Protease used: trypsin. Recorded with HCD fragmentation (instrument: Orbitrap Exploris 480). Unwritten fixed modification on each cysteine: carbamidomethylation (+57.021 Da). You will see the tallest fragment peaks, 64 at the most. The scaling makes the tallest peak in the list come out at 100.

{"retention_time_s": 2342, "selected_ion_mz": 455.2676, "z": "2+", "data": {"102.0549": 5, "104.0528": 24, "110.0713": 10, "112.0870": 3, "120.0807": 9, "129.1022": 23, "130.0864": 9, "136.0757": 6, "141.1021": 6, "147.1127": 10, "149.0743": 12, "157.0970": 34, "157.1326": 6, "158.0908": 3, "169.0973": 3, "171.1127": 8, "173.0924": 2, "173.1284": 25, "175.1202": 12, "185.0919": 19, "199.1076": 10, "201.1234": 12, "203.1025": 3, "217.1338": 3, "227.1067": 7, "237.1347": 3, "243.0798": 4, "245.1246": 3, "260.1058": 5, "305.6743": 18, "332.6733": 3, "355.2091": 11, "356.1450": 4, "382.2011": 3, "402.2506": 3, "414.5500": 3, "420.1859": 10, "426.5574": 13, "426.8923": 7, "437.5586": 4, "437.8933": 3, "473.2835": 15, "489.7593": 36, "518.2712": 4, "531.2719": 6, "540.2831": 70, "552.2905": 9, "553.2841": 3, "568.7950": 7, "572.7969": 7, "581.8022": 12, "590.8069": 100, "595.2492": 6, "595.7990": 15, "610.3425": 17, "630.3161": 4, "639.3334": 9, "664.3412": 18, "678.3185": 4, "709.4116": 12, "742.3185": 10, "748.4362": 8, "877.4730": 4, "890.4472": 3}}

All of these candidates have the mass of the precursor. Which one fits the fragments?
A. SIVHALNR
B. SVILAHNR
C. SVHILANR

Final answer: A, SIVHALNR. Totals of matched b and y ions: 8 for A, 3 for B and 2 for C.

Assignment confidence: 99%
Ions assigned:
ion	m/z
H immonium	110.0713
R-17 immonium	112.0870
y1-17	158.0908
a2	173.1284
y1	175.1202
b2	201.1234
y5^2+	305.6743
y6^2+	355.2091
y3	402.2506
y4	473.2835
y5	610.3425
y6	709.4116